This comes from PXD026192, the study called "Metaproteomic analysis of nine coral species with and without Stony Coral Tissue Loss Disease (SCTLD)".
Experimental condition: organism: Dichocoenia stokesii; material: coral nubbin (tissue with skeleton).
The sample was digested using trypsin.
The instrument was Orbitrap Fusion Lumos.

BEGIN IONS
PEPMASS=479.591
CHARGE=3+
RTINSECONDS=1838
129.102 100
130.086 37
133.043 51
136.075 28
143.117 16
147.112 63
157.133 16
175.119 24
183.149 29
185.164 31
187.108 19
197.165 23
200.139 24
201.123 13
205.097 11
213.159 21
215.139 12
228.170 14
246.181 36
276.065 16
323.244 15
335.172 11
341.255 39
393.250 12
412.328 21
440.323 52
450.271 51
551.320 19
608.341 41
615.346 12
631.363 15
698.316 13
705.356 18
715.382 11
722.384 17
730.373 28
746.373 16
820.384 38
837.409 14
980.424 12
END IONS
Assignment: KVLVC[Carbamidomethyl]DNGTGFVK 0.99
Modified residues: carbamidomethylation on C5
Elemental formula: C63H105N17O19S
Backbone bonds with an ion: 11 of 12
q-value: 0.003
Cleavage: one end was not made by the enzyme
Order taken from the database: K1-V2
Peaks accounted for: 129.102 y1-H2O; 130.086 y1-NH3; 133.043 imm(C(cam)); 147.112 y1; 185.164 int(VL-CO); 205.097 int(GF); 213.159 int(VL); 228.170 b2; 246.181 y2; 276.065 int(C[Carbamidomethyl]D); 323.244 b3-H2O; 341.255 b3; 393.250 y3; 412.328 a4; 440.323 b4; 450.271 y4; 551.320 y5; 608.341 y6; 705.356 y7-NH3; 715.382 b6; 722.384 y7; 820.384 y8-NH3; 837.409 y8; 980.424 y9-NH3